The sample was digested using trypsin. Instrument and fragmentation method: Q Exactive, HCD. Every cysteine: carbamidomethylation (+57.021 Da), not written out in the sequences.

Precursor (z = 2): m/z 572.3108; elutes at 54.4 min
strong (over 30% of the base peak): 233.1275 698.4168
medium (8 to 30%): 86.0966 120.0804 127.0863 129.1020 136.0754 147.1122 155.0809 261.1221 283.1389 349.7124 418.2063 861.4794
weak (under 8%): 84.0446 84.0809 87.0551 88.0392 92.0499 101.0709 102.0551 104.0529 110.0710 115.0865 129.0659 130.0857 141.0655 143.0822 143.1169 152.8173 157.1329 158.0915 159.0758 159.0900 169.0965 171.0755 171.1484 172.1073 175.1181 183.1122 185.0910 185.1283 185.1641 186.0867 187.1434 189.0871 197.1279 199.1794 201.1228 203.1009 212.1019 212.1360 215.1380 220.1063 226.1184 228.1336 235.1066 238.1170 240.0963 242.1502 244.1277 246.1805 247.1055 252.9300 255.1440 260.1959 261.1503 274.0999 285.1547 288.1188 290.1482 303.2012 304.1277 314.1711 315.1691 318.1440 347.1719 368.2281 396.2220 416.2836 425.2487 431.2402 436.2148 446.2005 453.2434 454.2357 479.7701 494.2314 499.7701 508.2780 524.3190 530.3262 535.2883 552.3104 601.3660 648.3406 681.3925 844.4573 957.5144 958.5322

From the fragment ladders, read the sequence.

The precursor has m/z 572.3108 and charge 2+, which gives a neutral mass of 1142.607 Da.

y-ion series, C-terminus onward, starting at 19.018 (water plus a proton):
y1 147.1122: +128.0944 = K
y2 246.1805: +99.0683 = V
y3 303.2012: +57.0207 = G
y4 416.2836: +113.0824 = L/I
y5 530.3262: +114.0426 = N
y6 601.3660: +71.0398 = A
y7 698.4168: +97.0508 = P
y8 861.4794: +163.0626 = Y
y9 958.5322: +97.0528 = P
Subtract the last y ion from the whole peptide (MH+): 185.08 = a gap that may be A + N, or G + Q (this step gives no order)

b fragments, read from the N-terminus, starting with one proton (1.007):
b? 129.0659: +128.0586 = a gap that may be Q, or A + G (this step gives no order)
b? 186.0867: +57.0208 = G
b? 283.1389: +97.0522 = P
b? 446.2005: +163.0616 = Y

So far the sequence reads <gap 128.0586>GPYPANLGVK, with masses in place of the unread parts. Read L as L or I.

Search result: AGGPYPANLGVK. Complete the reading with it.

AG weighs 128.059, for the gap of 128.0586.
The whole peptide comes to 1142.608 Da, against 1142.607 measured.

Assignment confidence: 0.99
Peak labels: [(84.0809, "imm(K-NH3)"), (86.0966, "imm(L/I)"), (87.0551, "imm(N)"), (101.0709, "a2"), (127.0863, "int GP-CO"), (129.0659, "b2"), (129.1020, "y1-H2O"), (130.0857, "y1-NH3"), (136.0754, "imm(Y)"), (147.1122, "y1"), (155.0809, "int GP"), (158.0915, "a3"), (169.0965, "int PA"), (186.0867, "b3"), (212.1019, "int GGP"), (228.1336, "int NL"), (233.1275, "int PY-CO"), (246.1805, "y2"), (255.1440, "a4"), (261.1221, "int PY"), (283.1389, "b4"), (285.1547, "int NLG"), (303.2012, "y3"), (318.1440, "int GPY"), (349.7124, "y7^2+"), (396.2220, "int PANL"), (416.2836, "y4"), (418.2063, "a5"), (431.2402, "y8^2+"), (446.2005, "b5"), (453.2434, "int PANLG"), (479.7701, "y9^2+"), (499.7701, "y10-NH3^2+"), (508.2780, "y10^2+"), (530.3262, "y5"), (552.3104, "int PANLGV"), (601.3660, "y6"), (681.3925, "y7-NH3"), (698.4168, "y7"), (844.4573, "y8-NH3"), (861.4794, "y8"), (958.5322, "y9")]